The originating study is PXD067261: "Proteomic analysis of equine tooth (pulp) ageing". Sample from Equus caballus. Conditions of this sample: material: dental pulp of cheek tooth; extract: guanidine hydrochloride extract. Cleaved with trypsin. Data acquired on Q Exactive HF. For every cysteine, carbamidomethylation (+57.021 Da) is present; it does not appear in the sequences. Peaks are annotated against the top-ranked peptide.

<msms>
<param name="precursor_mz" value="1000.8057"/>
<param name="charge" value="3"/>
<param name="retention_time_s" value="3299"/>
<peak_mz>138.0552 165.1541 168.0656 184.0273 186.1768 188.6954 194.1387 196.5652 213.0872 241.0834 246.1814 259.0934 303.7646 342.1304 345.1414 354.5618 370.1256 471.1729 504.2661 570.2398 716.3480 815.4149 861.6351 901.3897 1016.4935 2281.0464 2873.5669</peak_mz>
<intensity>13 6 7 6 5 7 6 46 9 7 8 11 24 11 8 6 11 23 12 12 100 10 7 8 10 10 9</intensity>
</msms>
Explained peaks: y6 716.35, internal PDEE 471.17, internal PDEEV 570.24, y4 504.27, internal EE 259.09, b3-17 370.13, internal PDE 342.13, y7 815.41, y9 1016.49, internal PD 213.09, y2 246.18, b8 901.39, internal TDQ 345.14, b2-17 241.08
Leading candidate: QEEESLGQVTDQVEVNAQNSVPDEEVK (60%); or none of these (40%)